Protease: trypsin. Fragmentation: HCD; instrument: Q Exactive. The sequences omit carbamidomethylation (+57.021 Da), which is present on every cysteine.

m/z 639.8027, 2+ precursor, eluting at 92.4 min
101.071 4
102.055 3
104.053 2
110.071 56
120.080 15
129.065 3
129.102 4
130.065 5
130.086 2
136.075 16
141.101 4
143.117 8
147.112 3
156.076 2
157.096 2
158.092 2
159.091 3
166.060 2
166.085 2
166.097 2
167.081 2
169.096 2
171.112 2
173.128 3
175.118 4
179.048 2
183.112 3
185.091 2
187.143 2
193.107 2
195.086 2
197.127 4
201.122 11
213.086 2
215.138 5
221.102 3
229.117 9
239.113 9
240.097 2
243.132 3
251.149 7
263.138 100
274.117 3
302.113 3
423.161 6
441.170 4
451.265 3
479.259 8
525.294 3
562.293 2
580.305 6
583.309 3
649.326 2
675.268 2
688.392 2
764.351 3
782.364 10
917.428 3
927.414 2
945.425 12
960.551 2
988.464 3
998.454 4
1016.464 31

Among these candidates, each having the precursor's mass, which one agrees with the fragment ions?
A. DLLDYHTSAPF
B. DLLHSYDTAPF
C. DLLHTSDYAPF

(C)
Totals of matched b and y ions: 5 for A, 6 for B and 8 for C.

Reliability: 0.99
Identified fragments:
* 166.09 = y(1)+
* 263.14 = y(2)+
* 229.12 = b(2)+
* 479.26 = b(4)+
* 580.31 = b(5)+
* 782.36 = b(7)+
* 945.43 = b(8)+
* 1016.46 = b(9)+
* 562.29 = b(5)-H2O+
* 649.33 = b(6)-H2O+
* 764.35 = b(7)-H2O+
* 927.41 = b(8)-H2O+
* 998.45 = b(9)-H2O+
* 201.12 = a(2)+
* 451.27 = a(4)+
* 917.43 = a(8)+
* 988.46 = a(9)+
* 141.10 = AP-CO internal
* 169.10 = AP internal
* 221.10 = HT-H2O internal
* 239.11 = HT internal
* 251.15 = LH internal
* 441.17 = HTSD internal
* 110.07 = immonium H
* 120.08 = immonium F
* 136.08 = immonium Y